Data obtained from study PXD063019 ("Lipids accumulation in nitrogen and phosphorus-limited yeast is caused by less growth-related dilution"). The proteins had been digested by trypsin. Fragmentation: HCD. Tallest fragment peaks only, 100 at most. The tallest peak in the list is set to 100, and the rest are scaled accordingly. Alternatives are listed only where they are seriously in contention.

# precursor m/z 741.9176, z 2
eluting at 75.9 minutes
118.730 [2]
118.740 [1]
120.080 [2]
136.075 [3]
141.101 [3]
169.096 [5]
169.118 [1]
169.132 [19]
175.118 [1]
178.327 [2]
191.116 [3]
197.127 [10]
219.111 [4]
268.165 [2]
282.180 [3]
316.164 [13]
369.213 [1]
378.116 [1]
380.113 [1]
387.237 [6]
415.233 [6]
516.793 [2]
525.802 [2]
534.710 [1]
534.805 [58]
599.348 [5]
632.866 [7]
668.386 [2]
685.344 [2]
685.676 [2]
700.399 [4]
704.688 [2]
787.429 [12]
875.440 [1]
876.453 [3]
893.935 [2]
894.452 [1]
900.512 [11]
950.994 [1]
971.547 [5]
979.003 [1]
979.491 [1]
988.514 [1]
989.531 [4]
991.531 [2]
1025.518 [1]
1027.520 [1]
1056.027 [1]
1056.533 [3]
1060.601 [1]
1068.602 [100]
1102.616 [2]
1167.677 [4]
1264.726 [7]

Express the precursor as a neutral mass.
The m/z less the proton mass (1.00728), all multiplied by 2, is 1481.821 Da.

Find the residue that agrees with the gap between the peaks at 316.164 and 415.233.
Delta = 99.069; match: valine (V) (residue mass 99.068).

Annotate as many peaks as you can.
| m/z | ion |
|---|---|
| 1068.602 | y10 |
| 534.805 | y10^2 |
| 169.132 | internal-PV-CO |
| 316.164 | b3 |
| 787.429 | y7 |
| 900.512 | y8 |
| 197.127 | internal-PV |
| 632.866 | y12^2 |
| 1264.726 | y12 |
| 387.237 | a4 |
| 415.233 | b4 |
| 599.348 | y5 |
| 169.096 | internal-AP |
| 971.547 | y9 |
| 1167.677 | y11 |
| 219.111 | b2 |
| 700.399 | y6 |
| 191.116 | a2 |
| 282.180 | internal-PAL |
| 141.101 | internal-AP-CO |
| 120.080 | imm F |
| 668.386 | y13^2 |
| 525.802 | y10-H2O^2 |
| 268.165 | internal-APV |
| 175.118 | y1 |
| 369.213 | internal-PALS |

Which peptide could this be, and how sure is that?
1. FAPVPALSTPDLVR: almost certain, 99%